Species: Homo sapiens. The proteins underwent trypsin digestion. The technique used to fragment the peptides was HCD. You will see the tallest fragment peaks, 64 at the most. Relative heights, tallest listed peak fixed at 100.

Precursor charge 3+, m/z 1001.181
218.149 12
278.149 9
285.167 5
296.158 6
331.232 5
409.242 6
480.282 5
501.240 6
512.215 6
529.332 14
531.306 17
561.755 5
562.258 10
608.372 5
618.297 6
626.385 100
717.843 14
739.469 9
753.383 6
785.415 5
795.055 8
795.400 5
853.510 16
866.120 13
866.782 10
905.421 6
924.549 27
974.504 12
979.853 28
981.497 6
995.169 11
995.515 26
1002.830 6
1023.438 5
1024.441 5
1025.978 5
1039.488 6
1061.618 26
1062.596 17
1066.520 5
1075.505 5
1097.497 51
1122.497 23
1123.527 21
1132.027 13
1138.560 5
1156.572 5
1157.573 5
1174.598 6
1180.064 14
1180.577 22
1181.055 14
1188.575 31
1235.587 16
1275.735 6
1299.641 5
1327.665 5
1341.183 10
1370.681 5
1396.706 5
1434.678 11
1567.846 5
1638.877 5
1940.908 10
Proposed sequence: QRPMFM[Oxidation]SEVIQAYETLHANLPPTLAK (possible); QRPM[Oxidation]FMSEVIQAYETLHANLPPTLAK (possible)
Too few site-determining ions to place the modification firmly.
Species: Homo sapiens
Peak labels (best match):
* 218.149 = y2
* 331.232 = y3
* 529.332 = y5
* 626.385 = y6
* 739.469 = y7
* 853.510 = y8
* 924.549 = y9
* 531.306 = y10++
* 1275.735 = y12
* 1567.846 = y14
* 1638.877 = y15
* 285.167 = b2
* 1023.438 = b8
* 512.215 = b8++
* 1122.497 = b9
* 561.755 = b9++
* 1235.587 = b10
* 618.297 = b10++
* 1434.678 = b12
* 717.843 = b12++
* 1940.908 = b16
* 1039.488 = b17++
* 1132.027 = b19++
* 1188.575 = b20++
* 608.372 = y6-H2O
* 1299.641 = b11-CH4SO
* 1370.681 = b12-CH4SO
* 905.421 = b15-H2O++
* 1123.527 = b19-NH3++
* 1180.064 = b20-NH3++
* 995.169 = prec-H2O+++
* 278.149 = int(PPT-H2O)
* 296.158 = int(PPT)
* 409.242 = int(LPPT)
* 480.282 = int(PPTLA)
* 1024.441 = b8 M+1